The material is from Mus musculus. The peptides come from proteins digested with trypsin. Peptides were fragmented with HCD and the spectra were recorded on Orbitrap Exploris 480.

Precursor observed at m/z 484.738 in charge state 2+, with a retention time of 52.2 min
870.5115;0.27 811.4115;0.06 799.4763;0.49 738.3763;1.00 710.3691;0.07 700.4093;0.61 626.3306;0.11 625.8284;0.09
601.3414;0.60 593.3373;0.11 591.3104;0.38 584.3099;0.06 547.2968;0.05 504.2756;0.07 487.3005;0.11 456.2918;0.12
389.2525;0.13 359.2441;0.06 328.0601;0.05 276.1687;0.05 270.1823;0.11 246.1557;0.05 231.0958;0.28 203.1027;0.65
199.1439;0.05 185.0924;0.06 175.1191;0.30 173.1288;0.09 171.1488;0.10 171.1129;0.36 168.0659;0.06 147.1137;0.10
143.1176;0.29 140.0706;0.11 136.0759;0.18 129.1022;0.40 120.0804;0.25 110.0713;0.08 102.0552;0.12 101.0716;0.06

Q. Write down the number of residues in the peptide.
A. 8 residues.

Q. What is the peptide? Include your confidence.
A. TEFSDITR 99%

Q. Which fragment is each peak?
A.
imm(E): 102.0552
imm(F): 120.0804
y1: 175.1191
a2: 203.1027
b2: 231.0958
y2: 276.1687
y3: 389.2525
y4: 504.2756
y5: 591.3104
y6: 738.3763

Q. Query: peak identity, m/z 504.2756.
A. At m/z 504.2756: y4, corresponding to the last 4 residues (DITR), charge 1+.

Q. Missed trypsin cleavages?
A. No.